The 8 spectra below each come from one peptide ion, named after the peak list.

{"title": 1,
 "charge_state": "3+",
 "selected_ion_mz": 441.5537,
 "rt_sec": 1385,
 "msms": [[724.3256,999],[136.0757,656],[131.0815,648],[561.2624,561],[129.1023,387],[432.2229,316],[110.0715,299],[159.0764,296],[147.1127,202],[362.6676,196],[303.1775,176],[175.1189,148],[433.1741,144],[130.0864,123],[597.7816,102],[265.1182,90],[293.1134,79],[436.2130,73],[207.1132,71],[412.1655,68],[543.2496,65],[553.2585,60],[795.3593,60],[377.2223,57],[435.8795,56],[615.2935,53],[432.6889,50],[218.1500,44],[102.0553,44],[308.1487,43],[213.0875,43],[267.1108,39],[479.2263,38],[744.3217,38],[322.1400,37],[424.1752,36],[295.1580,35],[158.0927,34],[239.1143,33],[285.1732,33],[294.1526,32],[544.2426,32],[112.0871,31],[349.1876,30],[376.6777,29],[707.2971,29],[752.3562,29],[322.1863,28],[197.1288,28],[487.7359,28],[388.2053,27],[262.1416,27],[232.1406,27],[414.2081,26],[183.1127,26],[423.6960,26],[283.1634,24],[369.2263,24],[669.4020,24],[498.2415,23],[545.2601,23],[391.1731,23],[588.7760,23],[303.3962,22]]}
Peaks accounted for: y1 +K 147.1127; y2 +A 218.1500; y3 +M 349.1876; y5 +HE 615.2935; y5²⁺ 308.1487; y6 +H 752.3562; y6²⁺ 376.6777; y10²⁺ 597.7816; b8²⁺ 487.7359; b9²⁺ +M 553.2585; b10²⁺ +A 588.7760; y1-H2O 129.1023; y1-NH3 130.0864; y7-NH3²⁺ 432.6889; b2-NH3 183.1127; b7-H2O²⁺ 414.2081; b8-NH3²⁺ 479.2263; precursor-NH3³⁺ 435.8795; imm(E) 102.0553; imm(H) 110.0715; precursor-NH3³⁺ isotope 436.2130
ID: KAEIEHHEMAK
Reliability: near certain
Lower-ranked matches: none
PTMs: none; Backbone bonds with an ion: 6 of 10

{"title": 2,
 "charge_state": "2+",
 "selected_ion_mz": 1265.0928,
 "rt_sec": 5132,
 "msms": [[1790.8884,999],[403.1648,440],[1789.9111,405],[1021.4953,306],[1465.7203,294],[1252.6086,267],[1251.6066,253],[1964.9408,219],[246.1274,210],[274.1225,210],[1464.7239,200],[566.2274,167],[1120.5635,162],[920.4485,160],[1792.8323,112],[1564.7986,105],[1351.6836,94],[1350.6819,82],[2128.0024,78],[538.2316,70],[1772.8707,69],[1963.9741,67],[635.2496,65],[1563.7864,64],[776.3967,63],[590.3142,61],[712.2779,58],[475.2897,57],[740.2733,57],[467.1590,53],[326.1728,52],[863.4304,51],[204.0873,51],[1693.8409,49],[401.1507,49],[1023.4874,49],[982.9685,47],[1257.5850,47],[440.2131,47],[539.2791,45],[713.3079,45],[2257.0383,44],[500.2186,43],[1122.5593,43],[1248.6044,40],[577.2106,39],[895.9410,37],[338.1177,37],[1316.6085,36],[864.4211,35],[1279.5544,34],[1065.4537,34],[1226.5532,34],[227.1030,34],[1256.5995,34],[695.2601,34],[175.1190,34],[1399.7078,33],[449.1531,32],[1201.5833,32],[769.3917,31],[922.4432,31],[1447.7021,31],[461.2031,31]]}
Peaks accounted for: y4 475.2897; y5 +D 590.3142; y6 +W 776.3967; y7 +S 863.4304; y8 +G 920.4485; y9 +T 1021.4953; y10 +V 1120.5635; y11 +M 1251.6066; y12 +V 1350.6819; y13 +N 1464.7239; y14 +V 1563.7864; b2 +C(+71.04)V 274.1225; b3 +E 403.1648; b4 +Y 566.2274; b5 +C(+71.04) 740.2733; b8 +PEV 1065.4537; y13-NH3 1447.7021; y16-NH3 1772.8707; a2 246.1274; a4 538.2316; a5 712.2779; PE internal 227.1030; PEV internal 326.1728; YC(+71.04) internal 338.1177; C(+71.04)PE internal 401.1507; PEVN internal 440.2131; EYC(+71.04)-H2O internal 449.1531; EYC(+71.04) internal 467.1590; C(+71.04)PEV internal 500.2186; y11 isotope 1252.6086; y12 isotope 1351.6836; y13 isotope 1465.7203; y14 isotope 1564.7986
ID: C(+71.04)VEYC(+71.04)PEVNVMVTGSWDQTVK
Reliability: very likely
Lower-ranked matches: none
PTMs: propionamide on C1 and propionamide on C5; Backbone bonds with an ion: 15 of 20

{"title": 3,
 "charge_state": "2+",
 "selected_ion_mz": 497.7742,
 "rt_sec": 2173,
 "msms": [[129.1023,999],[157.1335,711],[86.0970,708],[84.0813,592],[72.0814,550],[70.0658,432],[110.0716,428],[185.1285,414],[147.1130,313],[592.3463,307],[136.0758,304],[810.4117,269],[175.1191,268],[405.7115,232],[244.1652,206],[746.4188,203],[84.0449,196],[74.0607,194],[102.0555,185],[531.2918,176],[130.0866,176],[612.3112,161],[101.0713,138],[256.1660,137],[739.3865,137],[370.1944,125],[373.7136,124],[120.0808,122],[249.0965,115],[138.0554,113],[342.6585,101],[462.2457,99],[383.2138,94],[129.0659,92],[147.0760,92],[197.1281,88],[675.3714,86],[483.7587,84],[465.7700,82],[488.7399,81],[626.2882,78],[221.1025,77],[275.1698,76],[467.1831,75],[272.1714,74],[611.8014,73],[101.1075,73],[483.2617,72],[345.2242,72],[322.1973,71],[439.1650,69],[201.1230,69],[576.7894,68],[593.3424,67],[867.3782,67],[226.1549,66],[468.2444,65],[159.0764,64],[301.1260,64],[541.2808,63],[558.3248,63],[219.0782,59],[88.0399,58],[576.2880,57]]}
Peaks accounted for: y1 +K 147.1130; y2 +P 244.1652; y5 +GYK 592.3463; y6 +M(+15.99) 739.3865; y6²⁺ 370.1944; y7 +A 810.4117; y7²⁺ 405.7115; b2 +AL 185.1285; b3 +A 256.1660; y1-H2O 129.1023; y1-NH3 130.0866; y2-H2O 226.1549; y7-CH4SO 746.4188; y7-CH4SO²⁺ 373.7136; a2 157.1335; AM(+15.99)GY internal 439.1650; imm(P) 70.0658; imm(K-NH3) 84.0813; imm(L/I) 86.0970; imm(K) 101.1075; imm(Y) 136.0758
ID: ALAM(+15.99)GYKPK
Reliability: near certain
Lower-ranked matches: none
PTMs: oxidation on M4; Backbone bonds with an ion: 5 of 8

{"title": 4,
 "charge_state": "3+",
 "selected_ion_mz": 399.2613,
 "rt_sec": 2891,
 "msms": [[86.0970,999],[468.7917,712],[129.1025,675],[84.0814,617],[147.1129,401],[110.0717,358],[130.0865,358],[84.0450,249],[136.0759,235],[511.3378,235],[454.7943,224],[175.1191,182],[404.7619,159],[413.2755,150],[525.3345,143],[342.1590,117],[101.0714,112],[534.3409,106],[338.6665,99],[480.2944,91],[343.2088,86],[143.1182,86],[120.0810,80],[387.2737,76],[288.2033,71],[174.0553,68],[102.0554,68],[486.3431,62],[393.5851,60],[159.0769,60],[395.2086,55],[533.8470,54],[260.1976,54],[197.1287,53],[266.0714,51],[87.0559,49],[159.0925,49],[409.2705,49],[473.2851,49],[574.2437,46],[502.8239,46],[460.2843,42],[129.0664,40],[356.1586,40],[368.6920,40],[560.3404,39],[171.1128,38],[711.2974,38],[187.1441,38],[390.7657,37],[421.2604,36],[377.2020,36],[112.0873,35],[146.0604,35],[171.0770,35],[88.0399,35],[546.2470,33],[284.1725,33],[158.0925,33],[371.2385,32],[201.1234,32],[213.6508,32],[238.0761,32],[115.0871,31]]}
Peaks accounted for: y1 +K 147.1129; y2 +L 260.1976; y5 +TAQ 560.3404; b3²⁺ +RLR 213.6508; b7²⁺ 404.7619; b8²⁺ +Q 468.7917; b9²⁺ +L 525.3345; y1-H2O 129.1025; y1-NH3 130.0865; b3-NH3 409.2705; precursor-NH3³⁺ 393.5851; imm(Q-NH3) 84.0450; imm(K-NH3) 84.0814; imm(L/I) 86.0970; imm(Q) 101.0714; imm(R-NH3) 112.0873
ID: RLRPITAQLK
Reliability: near certain
Lower-ranked matches: none
PTMs: none; Backbone bonds with an ion: 5 of 9

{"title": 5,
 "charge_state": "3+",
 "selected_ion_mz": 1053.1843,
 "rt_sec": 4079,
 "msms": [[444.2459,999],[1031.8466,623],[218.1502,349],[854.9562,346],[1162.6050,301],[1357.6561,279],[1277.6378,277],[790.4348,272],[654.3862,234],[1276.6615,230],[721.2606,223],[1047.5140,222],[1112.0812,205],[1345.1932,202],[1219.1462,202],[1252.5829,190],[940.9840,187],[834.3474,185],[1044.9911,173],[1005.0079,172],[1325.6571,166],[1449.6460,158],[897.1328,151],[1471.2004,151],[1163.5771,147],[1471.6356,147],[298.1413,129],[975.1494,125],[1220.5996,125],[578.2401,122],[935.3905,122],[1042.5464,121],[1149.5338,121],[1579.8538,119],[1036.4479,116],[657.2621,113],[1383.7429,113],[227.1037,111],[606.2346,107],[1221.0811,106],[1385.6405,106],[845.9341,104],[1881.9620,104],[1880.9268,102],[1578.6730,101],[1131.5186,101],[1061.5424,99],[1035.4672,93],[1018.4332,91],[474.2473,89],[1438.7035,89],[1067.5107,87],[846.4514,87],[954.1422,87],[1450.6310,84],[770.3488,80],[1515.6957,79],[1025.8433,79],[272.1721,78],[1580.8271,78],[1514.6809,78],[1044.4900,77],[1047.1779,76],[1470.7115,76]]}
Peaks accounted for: y2 +AK 218.1502; y4 +PE 444.2459; y6 +PL 654.3862; y9 +PYQ 1042.5464; y12 +GQR 1383.7429; y14 +PV 1579.8538; y14²⁺ 790.4348; y15²⁺ +E 854.9562; y17 +GD 1880.9268; y17²⁺ 940.9840; y18²⁺ +Q 1005.0079; y19²⁺ +I 1061.5424; y20²⁺ +T 1112.0812; y21²⁺ +T 1162.6050; y22²⁺ +L 1219.1462; y23²⁺ +D 1276.6615; y24²⁺ +H 1345.1932; y26³⁺ +SM(+15.99) 975.1494; b5 606.2346; b6 +D 721.2606; b7 +L 834.3474; b8 +T 935.3905; b9 +T 1036.4479; b10 +I 1149.5338; b13 +QGD 1449.6460; b14 +E 1578.6730; b22²⁺ 1252.5829; b24²⁺ +PL 1357.6561; b26²⁺ +PE 1470.7115; y15-H2O²⁺ 845.9341; y15-NH3²⁺ 846.4514; b6-CH4SO 657.2621; b7-CH4SO 770.3488; b9-H2O 1018.4332; b10-H2O 1131.5186; b13-CH4SO 1385.6405; b14-CH4SO 1514.6809; a5 578.2401; precursor-CH4SO³⁺ 1031.8466; precursor-H2O³⁺ 1047.1779; precursor-NH3³⁺ 1047.5140; EP internal 227.1037; PEA internal 298.1413; b14-CH4SO isotope 1515.6957
ID: SFSM(+15.99)HDLTTIQGDEPVGQRPYQPLPEAK
Reliability: near certain
Lower-ranked matches: none
PTMs: oxidation on M4; Backbone bonds with an ion: 16 of 27

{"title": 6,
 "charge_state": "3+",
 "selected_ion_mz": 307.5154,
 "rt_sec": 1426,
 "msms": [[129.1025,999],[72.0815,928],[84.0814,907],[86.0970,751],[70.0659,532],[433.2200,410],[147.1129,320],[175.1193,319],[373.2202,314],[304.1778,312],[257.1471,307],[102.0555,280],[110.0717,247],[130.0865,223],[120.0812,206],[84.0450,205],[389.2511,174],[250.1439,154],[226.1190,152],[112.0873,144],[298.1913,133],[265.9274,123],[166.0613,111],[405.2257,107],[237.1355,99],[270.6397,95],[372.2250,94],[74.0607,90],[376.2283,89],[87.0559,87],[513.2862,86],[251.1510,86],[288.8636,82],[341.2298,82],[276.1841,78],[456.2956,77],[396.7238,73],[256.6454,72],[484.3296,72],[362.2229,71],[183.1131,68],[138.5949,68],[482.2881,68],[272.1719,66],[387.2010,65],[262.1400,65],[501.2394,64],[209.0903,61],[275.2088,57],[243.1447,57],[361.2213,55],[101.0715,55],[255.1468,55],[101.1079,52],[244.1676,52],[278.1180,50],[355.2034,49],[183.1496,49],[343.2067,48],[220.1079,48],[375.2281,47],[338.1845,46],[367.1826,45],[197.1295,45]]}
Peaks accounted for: y1 +K 147.1129; y1²⁺ 74.0607; y2 +K 275.2088; y3 +N 389.2511; b2 +RF 304.1778; b3 +E 433.2200; y1-H2O 129.1025; y1-NH3 130.0865; y3-NH3 372.2250; a2 276.1841; a3 405.2257; imm(V) 72.0815; imm(E-H2O) 84.0450; imm(K-NH3) 84.0814; imm(N) 87.0559; imm(K) 101.1079; imm(E) 102.0555; imm(R-NH3) 112.0873; imm(F) 120.0812
ID: RFEVNKK
Reliability: near certain
Lower-ranked matches: none
PTMs: none; Backbone bonds with an ion: 5 of 6

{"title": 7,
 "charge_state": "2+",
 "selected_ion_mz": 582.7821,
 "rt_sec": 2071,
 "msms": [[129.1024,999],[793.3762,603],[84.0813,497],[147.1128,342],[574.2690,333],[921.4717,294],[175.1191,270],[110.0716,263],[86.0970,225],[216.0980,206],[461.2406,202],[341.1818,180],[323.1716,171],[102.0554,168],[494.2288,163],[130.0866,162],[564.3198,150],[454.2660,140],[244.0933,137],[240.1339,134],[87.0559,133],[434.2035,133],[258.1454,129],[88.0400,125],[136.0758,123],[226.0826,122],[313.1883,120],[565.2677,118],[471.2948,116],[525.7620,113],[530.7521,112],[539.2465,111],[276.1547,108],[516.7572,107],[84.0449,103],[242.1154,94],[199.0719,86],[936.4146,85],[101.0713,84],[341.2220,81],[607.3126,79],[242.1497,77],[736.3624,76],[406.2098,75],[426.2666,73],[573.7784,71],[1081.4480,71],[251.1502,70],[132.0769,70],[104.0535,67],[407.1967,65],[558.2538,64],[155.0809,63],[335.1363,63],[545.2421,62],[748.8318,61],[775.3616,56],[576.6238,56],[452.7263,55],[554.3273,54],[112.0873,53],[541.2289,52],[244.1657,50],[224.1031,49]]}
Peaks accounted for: y1 +K 147.1128; y2 +E 276.1547; y3 +M 407.1967; y4 +S 494.2288; y5 +I 607.3126; y6 +E 736.3624; y7 +G 793.3762; y8 +K 921.4717; y8²⁺ 461.2406; y9²⁺ +E 525.7620; b2 +NE 244.0933; b5 +KGE 558.2538; y1-H2O 129.1024; y1-NH3 130.0866; y2-H2O 258.1454; y7-H2O 775.3616; y8-NH3²⁺ 452.7263; y9-H2O²⁺ 516.7572; b2-H2O 226.0826; b5-NH3 541.2289; a1 87.0559; a2 216.0980; precursor-H2O²⁺ 573.7784; precursor-NH3²⁺ 574.2690; imm(E-H2O) 84.0449; imm(K-NH3) 84.0813; imm(L/I) 86.0970; imm(E) 102.0554; imm(M) 104.0535
ID: NEKGEISMEK
Reliability: near certain
Lower-ranked matches: none
PTMs: none; Backbone bonds with an ion: 9 of 9

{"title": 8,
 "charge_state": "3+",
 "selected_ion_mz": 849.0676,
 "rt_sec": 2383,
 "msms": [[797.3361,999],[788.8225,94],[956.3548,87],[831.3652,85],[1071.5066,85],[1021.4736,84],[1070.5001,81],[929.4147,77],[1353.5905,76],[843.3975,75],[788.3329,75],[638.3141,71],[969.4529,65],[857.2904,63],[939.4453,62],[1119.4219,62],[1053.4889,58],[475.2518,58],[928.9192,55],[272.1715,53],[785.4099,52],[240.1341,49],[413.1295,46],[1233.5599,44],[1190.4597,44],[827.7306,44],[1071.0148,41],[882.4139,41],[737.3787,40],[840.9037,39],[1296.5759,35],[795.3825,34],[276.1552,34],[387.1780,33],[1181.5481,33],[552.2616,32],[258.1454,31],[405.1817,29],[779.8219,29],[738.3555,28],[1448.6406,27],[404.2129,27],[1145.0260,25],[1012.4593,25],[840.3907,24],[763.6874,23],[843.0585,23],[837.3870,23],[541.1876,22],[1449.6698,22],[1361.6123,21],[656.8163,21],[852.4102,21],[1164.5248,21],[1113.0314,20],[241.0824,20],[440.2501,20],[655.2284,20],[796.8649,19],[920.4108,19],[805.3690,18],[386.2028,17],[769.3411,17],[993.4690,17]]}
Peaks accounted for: y6 552.2616; y8 +SV 738.3555; y9 +G 795.3825; y10 +S 882.4139; y11 +S 969.4529; y12 +T 1070.5001; y13 +Y 1233.5599; y14 +Q 1361.6123; y15 +S 1448.6406; y19²⁺ 928.9192; y21²⁺ +GK 1021.4736; y22²⁺ +V 1071.0148; b3 +GTV 258.1454; b4 +M(+15.99) 405.1817; b13²⁺ 656.8163; y12-NH3 1053.4889; y19-NH3²⁺ 920.4108; y21-H2O²⁺ 1012.4593; b3-H2O 240.1341; b5-CH4SO 440.2501; precursor-CH4SO³⁺ 827.7306; precursor-H2O³⁺ 843.0585; precursor-NH3³⁺ 843.3975; y19²⁺ isotope 929.4147; y12 isotope 1071.5066
ID: GTVM(+15.99)VGKPSSHSQYTSSGSVSSSGSK
Reliability: near certain
Lower-ranked matches: none
PTMs: oxidation on M4; Backbone bonds with an ion: 13 of 25

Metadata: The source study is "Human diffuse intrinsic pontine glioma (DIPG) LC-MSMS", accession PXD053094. The sample analysed here came from Homo sapiens. Sample conditions: material: anti-Flag immunoprecipitate from whole-cell lysate; extract: Flag affinity pull-down, SDS-PAGE gel bands. The digesting enzyme was trypsin. Acquired on Q Exactive HF with HCD.